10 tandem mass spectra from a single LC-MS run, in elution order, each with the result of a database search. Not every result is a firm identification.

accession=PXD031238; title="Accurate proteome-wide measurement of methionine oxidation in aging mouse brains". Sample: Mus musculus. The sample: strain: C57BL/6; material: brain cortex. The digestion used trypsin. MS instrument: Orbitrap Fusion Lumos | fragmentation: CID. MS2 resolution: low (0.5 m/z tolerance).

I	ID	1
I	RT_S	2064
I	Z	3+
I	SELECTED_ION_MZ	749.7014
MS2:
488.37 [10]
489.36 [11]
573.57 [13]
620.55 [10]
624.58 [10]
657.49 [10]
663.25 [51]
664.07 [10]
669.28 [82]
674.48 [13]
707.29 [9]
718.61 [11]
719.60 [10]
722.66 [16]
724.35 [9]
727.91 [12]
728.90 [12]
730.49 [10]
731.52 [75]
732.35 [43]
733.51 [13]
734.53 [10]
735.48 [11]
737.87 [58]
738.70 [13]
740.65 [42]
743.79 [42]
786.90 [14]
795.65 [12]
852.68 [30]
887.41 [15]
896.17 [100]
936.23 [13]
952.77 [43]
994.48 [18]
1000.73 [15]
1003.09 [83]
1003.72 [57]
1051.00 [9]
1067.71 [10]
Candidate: LETLSNQNSDC[+47.9847]KQHIEVLK
Match confidence: 0.30
Annotated peaks: 488.37 -> y4 or y12³⁺ | 573.57 -> y9²⁺ | 669.28 -> y17³⁺ | 674.48 -> y11²⁺ | 731.52 -> y12²⁺ | 743.79 -> p-H2O³⁺ | 795.65 -> y13²⁺ | 852.68 -> y14²⁺ | 896.17 -> y15²⁺ | 936.23 -> b16-H2O²⁺ | 952.77 -> y16²⁺ | 1003.09 -> y17²⁺ | 1067.71 -> y18²⁺

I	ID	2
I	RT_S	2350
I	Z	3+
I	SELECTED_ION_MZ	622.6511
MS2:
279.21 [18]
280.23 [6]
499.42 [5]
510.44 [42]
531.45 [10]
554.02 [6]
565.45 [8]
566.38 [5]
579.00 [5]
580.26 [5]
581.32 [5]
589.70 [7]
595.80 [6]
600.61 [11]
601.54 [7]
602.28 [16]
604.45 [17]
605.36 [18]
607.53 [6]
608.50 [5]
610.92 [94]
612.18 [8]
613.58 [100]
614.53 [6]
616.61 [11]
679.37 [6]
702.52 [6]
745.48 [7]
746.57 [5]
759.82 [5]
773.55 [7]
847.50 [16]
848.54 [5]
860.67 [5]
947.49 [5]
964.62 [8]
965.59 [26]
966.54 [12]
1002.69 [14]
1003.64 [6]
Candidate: GSLGKDTTSPM[+15.9949]ELAALEK with an M+2 precursor
Match confidence: 0.45
Annotated peaks: 531.45 -> y5 | 610.92 -> b12²⁺ | 773.55 -> y7 | 847.50 -> b9 | 848.54 -> b9 isotope | 860.67 -> y16²⁺

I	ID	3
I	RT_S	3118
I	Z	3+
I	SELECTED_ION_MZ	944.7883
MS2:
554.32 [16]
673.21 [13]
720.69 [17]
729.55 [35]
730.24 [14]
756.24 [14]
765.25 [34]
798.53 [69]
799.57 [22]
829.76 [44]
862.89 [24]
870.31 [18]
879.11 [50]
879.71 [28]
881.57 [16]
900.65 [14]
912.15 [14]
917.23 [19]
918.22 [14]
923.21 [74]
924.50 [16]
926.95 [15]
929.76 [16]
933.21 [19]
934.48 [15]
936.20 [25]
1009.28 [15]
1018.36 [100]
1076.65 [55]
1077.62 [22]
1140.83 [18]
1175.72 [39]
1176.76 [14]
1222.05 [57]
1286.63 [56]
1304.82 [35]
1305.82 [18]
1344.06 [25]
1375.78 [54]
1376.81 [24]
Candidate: TADKNKLEGAGSATIAEVEM[+15.9949]PFYEDK with an M+2 precursor
Match confidence: 0.75
Annotated peaks: 554.32 -> y4 | 673.21 -> b14²⁺ | 729.55 -> b15²⁺ | 756.24 -> b16-H2O²⁺ or b16-NH3²⁺ | 765.25 -> b16²⁺ | 798.53 -> y6 | 799.57 -> y6 isotope | 829.76 -> b17²⁺ or y14²⁺ | 879.11 -> b18²⁺ | 900.65 -> b8 | 934.48 -> b19-H2O²⁺

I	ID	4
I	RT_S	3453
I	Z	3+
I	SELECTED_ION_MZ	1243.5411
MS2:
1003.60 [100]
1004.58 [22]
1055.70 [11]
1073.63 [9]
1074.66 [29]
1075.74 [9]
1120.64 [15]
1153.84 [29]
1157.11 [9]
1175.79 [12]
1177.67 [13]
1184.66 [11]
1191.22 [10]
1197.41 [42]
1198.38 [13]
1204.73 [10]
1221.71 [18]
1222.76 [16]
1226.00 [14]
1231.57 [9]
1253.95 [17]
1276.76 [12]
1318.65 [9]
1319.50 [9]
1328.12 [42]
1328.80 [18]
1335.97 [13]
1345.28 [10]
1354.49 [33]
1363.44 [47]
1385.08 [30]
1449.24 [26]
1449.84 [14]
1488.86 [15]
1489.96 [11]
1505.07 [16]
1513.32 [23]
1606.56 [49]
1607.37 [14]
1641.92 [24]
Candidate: SATGEAWQEIM[+15.9949]LSCLGEKGCEPDTTAPSGQNESER with an M+1 precursor
Match confidence: 0.85
Source protein: Voltage-dependent R-type calcium channel subunit alpha-1E (Cacna1e, Q61290)
Organism: Mus musculus
Annotated peaks: 1003.60 -> y9 | 1055.70 -> b10-H2O | 1073.63 -> b10 | 1074.66 -> y10 | 1075.74 -> y10 isotope | 1120.64 -> b21²⁺ | 1157.11 -> y32³⁺ | 1175.79 -> y11 | 1276.76 -> y12 | 1354.49 -> b26-H2O²⁺ | 1363.44 -> b26²⁺ | 1385.08 -> y26²⁺ | 1449.24 -> y27²⁺ | 1488.86 -> y14 | 1489.96 -> y14 isotope | 1513.32 -> y28²⁺ | 1606.56 -> y29²⁺ | 1641.92 -> y30²⁺

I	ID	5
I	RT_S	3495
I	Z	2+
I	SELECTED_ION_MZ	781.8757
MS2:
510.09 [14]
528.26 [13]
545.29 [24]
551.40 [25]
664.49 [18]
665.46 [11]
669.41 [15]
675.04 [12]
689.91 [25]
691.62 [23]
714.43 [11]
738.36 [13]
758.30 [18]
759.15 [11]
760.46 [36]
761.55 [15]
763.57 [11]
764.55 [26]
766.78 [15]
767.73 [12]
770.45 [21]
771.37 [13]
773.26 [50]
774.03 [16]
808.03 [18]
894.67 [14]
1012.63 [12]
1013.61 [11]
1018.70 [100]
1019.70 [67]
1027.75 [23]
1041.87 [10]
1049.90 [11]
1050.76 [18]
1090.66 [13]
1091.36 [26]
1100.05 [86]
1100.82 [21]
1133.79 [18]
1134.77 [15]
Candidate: GQN[+0.9840]EDPGSLLTQFR
Match confidence: 0.25
Could also be: GQ[+0.9840]NEDPGSLLTQFR (0.10)
Annotated peaks (best match): 510.09 -> y9²⁺ | 528.26 -> b5-NH3 | 545.29 -> b5 | 551.40 -> y4 | 664.49 -> y5 | 773.26 -> p-H2O²⁺ | 1012.63 -> b10 | 1018.70 -> y9 | 1019.70 -> y9 isotope | 1133.79 -> y10 | 1134.77 -> y10 isotope

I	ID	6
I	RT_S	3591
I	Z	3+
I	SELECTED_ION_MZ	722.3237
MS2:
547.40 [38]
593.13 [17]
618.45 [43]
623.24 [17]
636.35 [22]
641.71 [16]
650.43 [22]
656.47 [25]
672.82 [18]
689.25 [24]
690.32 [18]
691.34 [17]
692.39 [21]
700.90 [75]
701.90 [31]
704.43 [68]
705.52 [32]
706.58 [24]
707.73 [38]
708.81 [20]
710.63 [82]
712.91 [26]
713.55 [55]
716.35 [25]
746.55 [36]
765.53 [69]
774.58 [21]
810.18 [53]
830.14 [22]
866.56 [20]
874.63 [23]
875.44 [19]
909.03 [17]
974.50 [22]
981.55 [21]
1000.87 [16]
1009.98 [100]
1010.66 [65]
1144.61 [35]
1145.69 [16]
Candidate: YDDIEETN[+0.9840]YFQQASELAK
Match confidence: 0.90
Could also be: YDDIEETNYFQ[+0.9840]QASELAK (0.05)
Error: +0.4 ppm
Backbone bonds with an ion: 12 of 17
Source protein: NADH-ubiquinone oxidoreductase 75 kDa subunit, mitochondrial (Ndufs1, Q91VD9)
Organism: Mus musculus
Stretches of unproven order: Y1-I4, S14-L16
Annotated peaks (best match): 547.40 -> y5 | 593.13 -> y10²⁺ | 618.45 -> y6 | 636.35 -> b5 | 650.43 -> y11²⁺ | 700.90 -> y12²⁺ | 710.63 -> b11²⁺ | 746.55 -> y7 | 774.58 -> b12²⁺ | 810.18 -> b13²⁺ | 830.14 -> y14²⁺ | 866.56 -> b7 | 874.63 -> y8 | 909.03 -> b15-H2O²⁺ | 974.50 -> b16²⁺ | 981.55 -> b8 | 1009.98 -> b17²⁺ | 1144.61 -> b9 | 1145.69 -> b9 isotope

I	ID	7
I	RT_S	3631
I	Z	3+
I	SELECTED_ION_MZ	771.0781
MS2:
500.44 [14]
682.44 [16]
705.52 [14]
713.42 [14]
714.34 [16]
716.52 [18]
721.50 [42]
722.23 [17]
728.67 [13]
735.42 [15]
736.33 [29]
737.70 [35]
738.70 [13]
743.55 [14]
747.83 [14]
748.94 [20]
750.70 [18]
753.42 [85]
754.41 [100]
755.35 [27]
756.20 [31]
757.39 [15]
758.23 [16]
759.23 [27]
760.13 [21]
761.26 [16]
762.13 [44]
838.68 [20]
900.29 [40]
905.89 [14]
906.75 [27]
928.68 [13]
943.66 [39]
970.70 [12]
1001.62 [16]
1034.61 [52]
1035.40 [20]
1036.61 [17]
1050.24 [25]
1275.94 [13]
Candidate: LVNVSPDLPNLISSM[+15.9949]NVQQPK with an M+2 precursor
Match confidence: 0.25
Annotated peaks: 500.44 -> y4 | 713.42 -> y6 | 716.52 -> b14-H2O²⁺ | 736.33 -> y13²⁺ | 905.89 -> b17²⁺ | 1034.61 -> y9

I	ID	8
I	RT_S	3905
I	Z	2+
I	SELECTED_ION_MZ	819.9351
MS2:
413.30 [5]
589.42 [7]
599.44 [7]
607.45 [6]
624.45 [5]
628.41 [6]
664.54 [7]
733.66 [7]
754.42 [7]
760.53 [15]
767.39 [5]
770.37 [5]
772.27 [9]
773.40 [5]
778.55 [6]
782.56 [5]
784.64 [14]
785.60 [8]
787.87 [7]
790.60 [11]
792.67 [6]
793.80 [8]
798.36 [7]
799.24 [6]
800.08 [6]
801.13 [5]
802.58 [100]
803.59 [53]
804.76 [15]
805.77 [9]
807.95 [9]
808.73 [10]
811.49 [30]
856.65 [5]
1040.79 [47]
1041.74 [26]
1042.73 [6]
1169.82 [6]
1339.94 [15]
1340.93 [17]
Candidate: LRHM[+15.9949]HRSGVQPFR with an M+2 precursor
Match confidence: 0.60
Annotated peaks: 628.41 -> y5-H2O | 772.27 -> y7-H2O | 790.60 -> y7

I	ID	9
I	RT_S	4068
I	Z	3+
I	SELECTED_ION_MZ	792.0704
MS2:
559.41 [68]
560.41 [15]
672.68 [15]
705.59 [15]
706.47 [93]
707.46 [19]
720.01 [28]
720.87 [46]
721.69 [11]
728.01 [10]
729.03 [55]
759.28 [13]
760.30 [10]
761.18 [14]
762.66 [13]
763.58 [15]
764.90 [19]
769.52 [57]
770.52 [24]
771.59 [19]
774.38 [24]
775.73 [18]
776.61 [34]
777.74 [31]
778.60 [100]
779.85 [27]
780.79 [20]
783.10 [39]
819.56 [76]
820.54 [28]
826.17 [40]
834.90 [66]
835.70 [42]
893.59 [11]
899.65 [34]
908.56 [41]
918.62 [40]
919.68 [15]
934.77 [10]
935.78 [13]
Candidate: LQSYVNAGTPM[+15.9949]YLVIFPEGTR with an M+2 precursor
Match confidence: 0.90
Backbone bonds with an ion: 7 of 20
Source protein: 1-acyl-sn-glycerol-3-phosphate acyltransferase epsilon (Agpat5, Q9D1E8)
Organism: Mus musculus
Stretches of unproven order: L1-N6, G8-T9, P10-L13, P17-R21
Annotated peaks: 559.41 -> y5 | 560.41 -> y5 isotope | 706.47 -> y6 | 707.46 -> y6 isotope | 720.01 -> y12²⁺ | 728.01 -> b13²⁺ | 776.61 -> b7 | 819.56 -> y7 | 820.54 -> y7 isotope | 834.90 -> y15²⁺ | 918.62 -> y8 | 919.68 -> y8 isotope

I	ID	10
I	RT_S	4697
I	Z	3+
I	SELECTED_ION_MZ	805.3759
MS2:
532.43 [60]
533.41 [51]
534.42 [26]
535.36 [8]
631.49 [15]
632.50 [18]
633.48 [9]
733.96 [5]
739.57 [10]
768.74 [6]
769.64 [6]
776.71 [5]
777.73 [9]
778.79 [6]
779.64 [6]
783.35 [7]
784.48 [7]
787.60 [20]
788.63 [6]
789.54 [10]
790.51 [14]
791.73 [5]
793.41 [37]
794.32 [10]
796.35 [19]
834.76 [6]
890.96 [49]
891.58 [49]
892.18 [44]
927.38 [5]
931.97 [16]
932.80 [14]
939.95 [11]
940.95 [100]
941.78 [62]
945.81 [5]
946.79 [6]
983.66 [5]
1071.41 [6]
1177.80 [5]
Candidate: unidentified